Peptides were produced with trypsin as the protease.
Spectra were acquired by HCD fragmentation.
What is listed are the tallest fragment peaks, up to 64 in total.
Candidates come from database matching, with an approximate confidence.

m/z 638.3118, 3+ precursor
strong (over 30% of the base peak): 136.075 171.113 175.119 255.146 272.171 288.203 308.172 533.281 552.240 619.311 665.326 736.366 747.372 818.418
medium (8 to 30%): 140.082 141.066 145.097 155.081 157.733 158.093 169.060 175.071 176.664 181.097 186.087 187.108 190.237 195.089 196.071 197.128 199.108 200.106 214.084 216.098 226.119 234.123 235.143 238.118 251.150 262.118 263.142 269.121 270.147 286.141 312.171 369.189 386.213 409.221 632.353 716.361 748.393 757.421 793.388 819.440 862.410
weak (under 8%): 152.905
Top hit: [Carbamidomethyl]-LHEDLAGSSQADVFNPR
Confidence: 80%
Other contenders: LH[Carbamidomethyl]EDLAGSSQADVFNPR (5%); something unlisted (15%)
The doubt is over which residue is modified.
Neutral mass: 1911.914 Da
Fragment assignments (best match): 158.093 [y1-NH3+], 171.113 [b1+], 175.071 [int SS], 175.119 [y1+], 216.098 [int SQ], 234.123 [int FN-CO], 255.146 [y2-NH3+], 262.118 [int FN], 272.171 [y2+], 286.141 [int ADV], 308.172 [b2+], 369.189 [y3-NH3+], 386.213 [y3+], 409.221 [a3+], 533.281 [y4+], 552.240 [b4+], 632.353 [y5+], 665.326 [b5+], 736.366 [b6+], 747.372 [y6+], 793.388 [b7+], 818.418 [y7+], 862.410 [b8-H2O+]